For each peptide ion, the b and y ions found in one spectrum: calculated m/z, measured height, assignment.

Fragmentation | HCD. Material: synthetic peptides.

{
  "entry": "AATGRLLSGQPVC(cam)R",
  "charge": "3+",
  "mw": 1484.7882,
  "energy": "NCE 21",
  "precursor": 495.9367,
  "mzs": [143.08, 244.13, 266.14, 330.17, 335.15, 342.21, 358.68, 385.73, 402.20, 414.24, 434.22, 457.25, 478.27, 531.27, 570.34, 621.84, 659.33, 672.36, 683.42, 707.88, 716.35, 770.45, 803.38, 827.47, 955.53],
  "intensities": [13, 3, 35, 1, 3, 2, 1, 3, 2, 5, 4, 1, 16, 100, 3, 12, 3, 74, 11, 8, 4, 6, 8, 7, 13],
  "ann": ["b2", "b3", "y4^2+", "y5^2+", "y2", "b7^2+", "y6^2+", "b8^2+", "y7^2+", "b9^2+", "y3", "b5", "b10^2+", "y4", "b6", "y11^2+", "y5", "y12^2+", "b7", "y13^2+", "y6", "b8", "y7", "b9", "b10"]
}

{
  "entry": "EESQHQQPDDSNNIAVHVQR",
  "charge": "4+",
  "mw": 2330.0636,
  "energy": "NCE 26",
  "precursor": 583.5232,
  "mzs": [175.12, 259.09, 270.16, 303.18, 319.69, 355.21, 402.25, 411.75, 434.18, 468.77, 488.91, 525.79, 539.30, 569.31, 574.28, 611.24, 619.97, 626.82, 638.37, 662.66, 684.34, 691.67, 698.27, 709.41, 732.86, 734.68, 739.30, 755.30, 822.49, 867.36, 936.54],
  "intensities": [3, 6, 4, 5, 3, 5, 5, 5, 4, 7, 68, 11, 21, 16, 1, 2, 9, 29, 12, 2, 20, 25, 1, 27, 100, 3, 8, 3, 3, 6, 2],
  "ann": ["y1", "b2", "y4^2+", "y2", "y5^2+", "y6^2+", "y3", "y7^2+", "b7^2+", "y8^2+", "y13^3+", "y9^2+", "y4", "y10^2+", "y15^3+", "b5", "y16^3+", "y11^2+", "y5", "y17^3+", "y12^2+", "y18^3+", "b12^2+", "y6", "y13^2+", "y19^3+", "b6", "b13^2+", "y7", "b7", "y8"]
}

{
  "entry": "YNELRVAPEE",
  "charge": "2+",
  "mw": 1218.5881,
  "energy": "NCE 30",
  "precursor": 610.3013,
  "mzs": [148.06, 277.10, 278.11, 338.67, 374.16, 388.21, 407.16, 423.73, 445.19, 472.25, 536.77, 676.34, 700.36, 775.41, 813.45, 846.45, 942.49, 943.50, 1056.53, 1072.54],
  "intensities": [25, 5, 22, 2, 93, 2, 8, 6, 8, 6, 3, 12, 11, 13, 18, 100, 33, 13, 22, 23],
  "ann": ["y1", "y2", "b2", "b5^2+", "y3", "b6^2+", "b3", "b7^2+", "y4", "b8^2+", "b9^2+", "b5", "y6", "b6", "y7", "b7", "y8", "b8", "y9", "b9"]
}

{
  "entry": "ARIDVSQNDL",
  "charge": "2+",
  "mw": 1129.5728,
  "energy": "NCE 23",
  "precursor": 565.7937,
  "mzs": [132.10, 228.15, 247.13, 321.68, 341.23, 361.17, 385.71, 442.73, 456.26, 489.23, 500.25, 555.32, 576.26, 642.36, 675.33, 770.42, 884.46, 903.44, 999.49],
  "intensities": [13, 8, 29, 1, 4, 19, 3, 11, 18, 7, 61, 100, 19, 41, 3, 68, 40, 3, 44],
  "ann": ["y1", "b2", "y2", "b6^2+", "b3", "y3", "b7^2+", "b8^2+", "b4", "y4", "b9^2+", "b5", "y5", "b6", "y6", "b7", "b8", "y8", "b9"]
}

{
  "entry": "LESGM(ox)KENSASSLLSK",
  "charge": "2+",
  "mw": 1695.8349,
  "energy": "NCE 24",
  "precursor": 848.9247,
  "mzs": [147.11, 234.14, 243.13, 330.17, 347.23, 460.31, 534.22, 547.34, 619.27, 634.38, 655.83, 662.32, 675.81, 684.35, 705.41, 727.86, 732.36, 775.87, 791.36, 792.38, 905.40, 906.49, 1035.53, 1063.47, 1150.50, 1163.63, 1237.54, 1350.62, 1454.72, 1463.70, 1550.74],
  "intensities": [7, 27, 5, 2, 16, 5, 5, 5, 7, 7, 2, 7, 9, 11, 7, 100, 5, 5, 7, 11, 4, 11, 20, 4, 4, 13, 4, 9, 4, 16, 4],
  "ann": ["y1", "y2", "b2", "b3", "y3", "y4", "b5", "y5", "b12^2+", "y6", "y12^2+", "b6", "b13^2+", "y13^2+", "y7", "y14^2+", "b14^2+", "b15^2+", "b7", "y15^2+", "b8", "y9", "y10", "b10", "b11", "y11", "b12", "b13", "y14", "b14", "b15"]
}

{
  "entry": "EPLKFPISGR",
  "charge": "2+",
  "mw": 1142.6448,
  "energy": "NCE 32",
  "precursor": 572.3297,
  "mzs": [175.12, 227.10, 319.17, 340.19, 402.74, 432.26, 459.28, 468.28, 507.81, 529.31, 615.35, 676.38, 804.47, 917.56],
  "intensities": [6, 2, 6, 1, 5, 4, 2, 1, 9, 100, 4, 59, 18, 12],
  "ann": ["y1", "b2", "y3", "b3", "y7^2+", "y4", "y8^2+", "b4", "y9^2+", "y5", "b5", "y6", "y7", "y8"]
}

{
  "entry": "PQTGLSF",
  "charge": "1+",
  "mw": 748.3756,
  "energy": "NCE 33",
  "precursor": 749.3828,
  "mzs": [166.09, 226.12, 253.12, 327.17, 384.19, 497.27, 524.27, 584.30, 652.33],
  "intensities": [5, 100, 25, 39, 39, 20, 12, 8, 2],
  "ann": ["y1", "b2", "y2", "b3", "b4", "b5", "y5", "b6", "y6"]
}

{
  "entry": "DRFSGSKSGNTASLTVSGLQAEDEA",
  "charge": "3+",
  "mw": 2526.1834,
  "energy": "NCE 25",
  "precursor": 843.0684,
  "mzs": [219.10, 272.14, 334.12, 463.17, 534.20, 604.79, 650.29, 662.26, 704.84, 755.37, 804.90, 848.42, 876.93, 933.47, 997.50, 1033.02, 1097.54, 1155.05],
  "intensities": [15, 12, 33, 16, 18, 25, 12, 29, 45, 57, 57, 43, 100, 91, 80, 33, 46, 55],
  "ann": ["y2", "b2", "y3", "y4", "y5", "b12^2+", "b6", "y6", "b14^2+", "b15^2+", "b16^2+", "b17^2+", "b18^2+", "b19^2+", "b20^2+", "b21^2+", "b22^2+", "b23^2+"]
}

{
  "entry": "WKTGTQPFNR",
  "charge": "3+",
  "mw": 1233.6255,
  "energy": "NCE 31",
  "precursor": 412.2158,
  "mzs": [158.09, 175.12, 267.15, 287.65, 289.16, 315.18, 416.23, 436.23, 473.25, 533.28, 574.30, 661.34, 819.41, 920.46],
  "intensities": [2, 11, 18, 7, 11, 4, 2, 27, 3, 100, 2, 2, 3, 2],
  "ann": ["b2^2+", "y1", "y4^2+", "b5^2+", "y2", "b2", "b3", "y3", "b4", "y4", "b5", "y5", "y7", "y8"]
}

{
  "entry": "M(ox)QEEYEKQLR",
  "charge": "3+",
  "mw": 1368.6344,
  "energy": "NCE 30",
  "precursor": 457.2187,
  "mzs": [175.12, 272.68, 276.10, 288.20, 337.20, 416.26, 418.73, 483.26, 534.19, 544.36, 547.78, 611.81, 673.40, 836.46, 965.51],
  "intensities": [59, 28, 13, 44, 13, 100, 62, 41, 11, 61, 62, 18, 34, 16, 7],
  "ann": ["y1", "y4^2+", "b2", "y2", "y5^2+", "y3", "y6^2+", "y7^2+", "b4", "y4", "y8^2+", "y9^2+", "y5", "y6", "y7"]
}

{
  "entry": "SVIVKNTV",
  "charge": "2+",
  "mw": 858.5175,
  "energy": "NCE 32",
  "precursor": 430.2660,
  "mzs": [118.09, 187.11, 219.13, 300.19, 333.18, 337.22, 461.27, 560.34, 641.40, 673.42, 742.45],
  "intensities": [57, 66, 11, 20, 13, 2, 100, 56, 4, 26, 19],
  "ann": ["y1", "b2", "y2", "b3", "y3", "y6^2+", "y4", "y5", "b6", "y6", "b7"]
}